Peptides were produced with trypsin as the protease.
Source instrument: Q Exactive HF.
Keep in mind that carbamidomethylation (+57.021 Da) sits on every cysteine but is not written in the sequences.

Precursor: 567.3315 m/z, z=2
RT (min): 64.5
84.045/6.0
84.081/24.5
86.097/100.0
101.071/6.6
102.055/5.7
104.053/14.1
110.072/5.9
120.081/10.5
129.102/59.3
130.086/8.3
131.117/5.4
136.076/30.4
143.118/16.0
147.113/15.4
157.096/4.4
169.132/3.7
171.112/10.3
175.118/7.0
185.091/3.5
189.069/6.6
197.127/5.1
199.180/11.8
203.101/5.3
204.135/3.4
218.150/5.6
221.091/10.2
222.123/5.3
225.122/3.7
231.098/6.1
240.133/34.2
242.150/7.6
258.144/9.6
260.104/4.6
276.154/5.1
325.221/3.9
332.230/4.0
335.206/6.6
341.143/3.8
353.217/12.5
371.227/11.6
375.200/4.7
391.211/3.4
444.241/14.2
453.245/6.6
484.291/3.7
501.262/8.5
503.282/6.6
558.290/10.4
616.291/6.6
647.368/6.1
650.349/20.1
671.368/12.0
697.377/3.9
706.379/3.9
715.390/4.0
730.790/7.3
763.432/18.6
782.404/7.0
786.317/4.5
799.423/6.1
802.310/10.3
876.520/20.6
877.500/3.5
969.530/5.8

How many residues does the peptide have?
A total of 9 residues.

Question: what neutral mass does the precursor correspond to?
First m/z − 1.00728, then × 2: 1132.648 Da.

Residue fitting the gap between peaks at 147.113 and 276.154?
Observed difference: 129.041. Matching residue: glutamate (E). Residue mass: 129.043.

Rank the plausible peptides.
EKIIFNLEK
Confidence: 99%

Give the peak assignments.
imm E-H2O = 84.05; imm K-NH3 = 84.08; imm L/I = 86.10; a1 = 102.06; imm F = 120.08; y1-H2O = 129.10; y1-NH3 = 130.09; y1 = 147.11; b2-H2O = 240.13; b2 = 258.14; y2 = 276.15; b3-H2O = 353.22; b3 = 371.23; int(IFN) = 375.20; y4 = 503.28; y5 = 650.35; y6 = 763.43; y7 = 876.52; b8-H2O = 969.53